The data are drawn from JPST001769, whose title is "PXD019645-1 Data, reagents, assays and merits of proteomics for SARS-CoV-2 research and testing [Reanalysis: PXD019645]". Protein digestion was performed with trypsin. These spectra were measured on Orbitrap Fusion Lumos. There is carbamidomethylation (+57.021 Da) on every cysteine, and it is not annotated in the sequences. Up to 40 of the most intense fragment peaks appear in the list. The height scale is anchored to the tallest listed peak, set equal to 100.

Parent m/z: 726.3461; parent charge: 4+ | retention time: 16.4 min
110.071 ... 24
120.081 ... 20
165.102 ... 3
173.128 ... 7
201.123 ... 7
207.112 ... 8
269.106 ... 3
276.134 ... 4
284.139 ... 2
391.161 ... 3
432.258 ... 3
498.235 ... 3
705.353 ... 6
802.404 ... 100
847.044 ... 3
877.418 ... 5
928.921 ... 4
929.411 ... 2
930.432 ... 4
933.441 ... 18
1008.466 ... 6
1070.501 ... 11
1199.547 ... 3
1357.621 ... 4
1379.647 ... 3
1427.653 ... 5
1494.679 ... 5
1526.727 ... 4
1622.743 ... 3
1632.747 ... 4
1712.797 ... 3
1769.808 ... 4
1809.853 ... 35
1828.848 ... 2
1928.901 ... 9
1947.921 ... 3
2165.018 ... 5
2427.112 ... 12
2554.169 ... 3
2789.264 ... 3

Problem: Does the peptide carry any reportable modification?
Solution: No modification to report.

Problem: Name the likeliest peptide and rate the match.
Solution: ISFQDFFAHPWVDLEHMPSGESLGR (confidence 0.99)

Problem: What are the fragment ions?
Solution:
- 110.071: immonium H
- 120.081: immonium F
- 173.128: a2
- 201.123: b2
- 269.106: internal HM
- 276.134: internal FQ
- 284.139: internal PW
- 391.161: internal FQD
- 432.258: y4
- 498.235: internal PWVD
- 705.353: y7
- 802.404: y8
- 930.432: y24+++
- 933.441: y9
- 1070.501: y10
- 1199.547: y11
- 1427.653: y13
- 1526.727: y14
- 1712.797: y15
- 1809.853: y16
- 1928.901: y17-H2O
- 2165.018: y19
- 2427.112: y21
- 2789.264: y24